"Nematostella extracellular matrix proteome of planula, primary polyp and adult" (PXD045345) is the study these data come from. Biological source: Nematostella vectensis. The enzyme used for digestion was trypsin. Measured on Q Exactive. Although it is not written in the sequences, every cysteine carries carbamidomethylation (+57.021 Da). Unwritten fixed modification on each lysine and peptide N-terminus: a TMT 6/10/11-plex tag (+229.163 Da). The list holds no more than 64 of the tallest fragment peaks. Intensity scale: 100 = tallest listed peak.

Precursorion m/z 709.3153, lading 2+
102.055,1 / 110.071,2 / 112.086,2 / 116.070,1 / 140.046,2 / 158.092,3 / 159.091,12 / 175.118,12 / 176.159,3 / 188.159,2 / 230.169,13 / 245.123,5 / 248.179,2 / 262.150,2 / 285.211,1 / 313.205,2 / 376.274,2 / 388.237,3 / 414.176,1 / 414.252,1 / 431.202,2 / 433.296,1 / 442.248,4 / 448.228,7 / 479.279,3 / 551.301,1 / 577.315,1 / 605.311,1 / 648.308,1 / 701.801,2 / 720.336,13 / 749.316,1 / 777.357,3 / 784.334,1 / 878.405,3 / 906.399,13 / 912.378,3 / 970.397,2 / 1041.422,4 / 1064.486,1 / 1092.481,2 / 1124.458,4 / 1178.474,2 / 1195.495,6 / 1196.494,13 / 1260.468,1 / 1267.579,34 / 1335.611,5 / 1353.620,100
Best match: M[Oxidation]EYDGEWSR, confident, 99%
Modified residues: oxidation on M1
Formula: C58[13C]4H89N14[15N]O21S
Theoretical neutral mass: 1416.6183 Da
Precursor mass error: -1.6 ppm
Explained intensity: 35%
Bonds covered: 7 of 8
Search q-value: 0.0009
From protein: VWFA domain-containing protein (NEMVEDRAFT_v1g245503, A7SIL2)
Precursor neutral mass: 1416.616 Da
Residues whose order the peaks leave open: G5-E6
Fragment annotation: 230.17 -> cleaved tag, 720.34 -> b4-CH4SO+, 906.40 -> b6-CH4SO+, 175.12 -> y1+, 159.09 -> immonium W, 448.23 -> y3+, 245.12 -> y2-NH3+, 1041.42 -> y8+, 442.25 -> b2-CH4SO+, 158.09 -> y1-NH3+, 777.36 -> b5-CH4SO+, 912.38 -> y7+, 970.40 -> b6+, 112.09 -> immonium R-NH3, 431.20 -> y3-NH3+, 1092.48 -> b7-CH4SO+, 262.15 -> y2+, 102.06 -> immonium E, 605.31 -> b3-CH4SO+, 749.32 -> y6+, 784.33 -> b4+